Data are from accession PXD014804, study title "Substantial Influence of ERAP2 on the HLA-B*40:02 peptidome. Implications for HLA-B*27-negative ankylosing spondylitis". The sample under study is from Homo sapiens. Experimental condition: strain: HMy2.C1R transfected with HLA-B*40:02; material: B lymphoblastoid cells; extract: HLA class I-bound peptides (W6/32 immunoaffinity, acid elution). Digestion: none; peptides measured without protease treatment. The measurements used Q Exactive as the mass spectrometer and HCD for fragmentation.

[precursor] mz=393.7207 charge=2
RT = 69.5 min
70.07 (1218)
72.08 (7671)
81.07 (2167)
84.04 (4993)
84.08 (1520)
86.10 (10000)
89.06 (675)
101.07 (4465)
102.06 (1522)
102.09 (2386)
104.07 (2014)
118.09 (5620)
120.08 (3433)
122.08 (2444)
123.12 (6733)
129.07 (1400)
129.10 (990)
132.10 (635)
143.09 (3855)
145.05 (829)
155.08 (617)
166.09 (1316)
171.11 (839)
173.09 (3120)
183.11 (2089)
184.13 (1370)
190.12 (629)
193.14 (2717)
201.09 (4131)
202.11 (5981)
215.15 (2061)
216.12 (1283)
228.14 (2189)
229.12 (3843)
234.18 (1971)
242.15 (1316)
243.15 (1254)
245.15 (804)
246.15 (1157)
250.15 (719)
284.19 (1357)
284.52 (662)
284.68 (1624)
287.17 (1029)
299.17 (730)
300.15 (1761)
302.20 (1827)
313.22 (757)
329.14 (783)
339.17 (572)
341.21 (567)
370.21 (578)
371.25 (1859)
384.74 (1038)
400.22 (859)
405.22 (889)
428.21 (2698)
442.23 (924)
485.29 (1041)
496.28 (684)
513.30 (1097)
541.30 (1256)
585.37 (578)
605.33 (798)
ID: AEVAGLQV
ID confidence: 95%
Modifications: none
Formula: C34H59N9O12
Matched intensity: 45%
Source protein: Phosphatidylinositol 3,4,5-trisphosphate-dependent Rac exchanger 1 protein (PREX1, Q8TCU6)
Taxon: Homo sapiens
Neutral mass: 785.427 Da
Order taken from the database: A1-E2, A4-G5
Fragment annotation: {"imm(V)": 72.08, "imm(E-H2O)": 84.04, "imm(L/I)": 86.10, "imm(Q)": 101.07, "imm(E)": 102.06, "y1": 118.09, "a2": 173.09, "b2": 201.09, "y2-H2O": 228.14, "y2-NH3": 229.12, "internal AGL": 242.15, "y2": 246.15, "internal GLQ": 299.17, "b3": 300.15, "internal AGLQ": 370.21, "a5": 400.22, "b5": 428.21, "a6": 513.30, "b6": 541.30}